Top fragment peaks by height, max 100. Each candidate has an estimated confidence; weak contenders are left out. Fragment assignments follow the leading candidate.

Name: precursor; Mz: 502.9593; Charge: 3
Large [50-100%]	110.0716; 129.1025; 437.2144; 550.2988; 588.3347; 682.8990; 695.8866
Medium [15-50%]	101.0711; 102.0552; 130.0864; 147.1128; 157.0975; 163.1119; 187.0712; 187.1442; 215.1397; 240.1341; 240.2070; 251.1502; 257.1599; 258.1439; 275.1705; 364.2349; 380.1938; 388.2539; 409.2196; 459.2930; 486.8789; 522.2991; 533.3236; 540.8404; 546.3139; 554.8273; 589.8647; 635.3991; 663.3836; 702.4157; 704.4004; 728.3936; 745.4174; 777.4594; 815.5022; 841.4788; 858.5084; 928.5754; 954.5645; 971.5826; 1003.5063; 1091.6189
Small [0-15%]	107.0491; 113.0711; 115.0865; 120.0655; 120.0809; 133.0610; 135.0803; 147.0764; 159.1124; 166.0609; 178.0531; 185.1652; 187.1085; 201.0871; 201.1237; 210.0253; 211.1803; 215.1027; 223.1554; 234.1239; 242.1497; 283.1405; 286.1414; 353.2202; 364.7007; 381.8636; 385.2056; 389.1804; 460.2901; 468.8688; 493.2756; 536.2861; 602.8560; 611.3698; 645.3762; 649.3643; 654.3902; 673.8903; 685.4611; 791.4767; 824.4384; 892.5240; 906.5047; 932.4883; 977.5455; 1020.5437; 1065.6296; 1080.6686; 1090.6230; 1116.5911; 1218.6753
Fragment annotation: 147.1128: y1, 275.1705: y2, 388.2539: y3, 459.2930: y4, 588.3347: y5, 745.4174: y6, 858.5084: y7, 971.5826: y8, 554.8273: y9++, 611.3698: y10++, 704.4004: y12++, 157.0975: b2, 286.1414: b3, 536.2861: b5, 649.3643: b6, 130.0864: y1-NH3, 257.1599: y2-H2O, 728.3936: y6-NH3, 364.7007: y6-NH3++, 841.4788: y7-NH3, 954.5645: y8-NH3, 1090.6230: y9-H2O, 1091.6189: y9-NH3, 546.3139: y9-NH3++, 602.8560: y10-NH3++, 695.8866: y12-NH3++, 129.1025: a2, 258.1439: a3, 364.2349: internal-IHL, 380.1938: internal-EIH, 437.2144: internal-GEIH, 493.2756: internal-EIHL, 101.0711: imm(Q), 102.0552: imm(E), 110.0716: imm(H)
Proposed peptide: VGEIHLLR(cit)EALQK (confidence 0.90)
Formula: C67H115N19O20
Precursor error: -0.3 ppm
Matched intensity: 46%
Backbone bonds with an ion: 12 of 12
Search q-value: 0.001
Order not fixed by the main ion series: none

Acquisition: Protein digestion was performed with trypsin. Fragmentation: HCD; instrument: Q Exactive.